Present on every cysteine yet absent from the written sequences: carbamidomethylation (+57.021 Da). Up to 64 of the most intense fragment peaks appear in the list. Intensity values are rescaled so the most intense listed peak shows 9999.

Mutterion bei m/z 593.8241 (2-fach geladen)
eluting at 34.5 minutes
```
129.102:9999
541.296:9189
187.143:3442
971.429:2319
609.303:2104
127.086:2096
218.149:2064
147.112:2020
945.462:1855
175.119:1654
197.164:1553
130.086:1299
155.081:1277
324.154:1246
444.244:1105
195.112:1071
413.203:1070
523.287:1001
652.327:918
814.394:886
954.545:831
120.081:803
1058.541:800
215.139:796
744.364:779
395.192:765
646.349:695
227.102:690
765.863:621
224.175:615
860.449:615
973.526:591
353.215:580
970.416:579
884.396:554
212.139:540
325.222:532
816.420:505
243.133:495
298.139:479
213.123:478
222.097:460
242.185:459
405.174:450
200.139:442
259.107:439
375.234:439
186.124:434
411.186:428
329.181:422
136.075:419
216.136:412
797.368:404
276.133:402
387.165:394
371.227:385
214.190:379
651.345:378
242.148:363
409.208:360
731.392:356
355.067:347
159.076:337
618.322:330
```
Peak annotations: F immonium 120.081 | y1-18 129.102 | y1-17 130.086 | y1 147.112 | y2-18 200.139 | a2 214.190 | y2 218.149 | b2-18 224.175 | b2 242.185 | int(PEA) 298.139 | int(PPE) 324.154 | y3-18 329.181 | b3-18 353.215 | b3 371.227 | int(EFQ-18) 387.165 | int(PPEA) 395.192 | int(EFQ) 405.174 | y4 444.244 | y5-18 523.287 | y5 541.296 | b5 646.349 | y6-18 651.345 | y6-17 652.327 | y7 816.420 | y8 945.462 | y9 1058.541
Putative peptide: KIEFQPPEAK
Match confidence: 99%
Calculated monoisotopic mass: 1185.6394 Da
Bonds covered: 7 of 9
From protein: (E3-independent) E2 ubiquitin-conjugating enzyme UBE2O (Ube2o, Q6ZPJ3)
Residues: 940-949
Observed mass: 1185.634 Da

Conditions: Sample source (organism): Mus musculus. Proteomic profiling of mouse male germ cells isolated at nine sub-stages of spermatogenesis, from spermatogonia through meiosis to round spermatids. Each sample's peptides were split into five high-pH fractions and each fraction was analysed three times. Lysis in urea/thiourea/SDS buffer, DTT reduction, IAM alkylation, trypsin digestion; high-pH reversed-phase fractionation into five fractions; Ultimate 3000 nanoLC with Q Exactive HF data-dependent MS/MS. Sample conditions: material: male germ cells; fraction: fraction 2. The sample was digested using trypsin. Note that the data were acquired on Q Exactive HF with HCD fragmentation.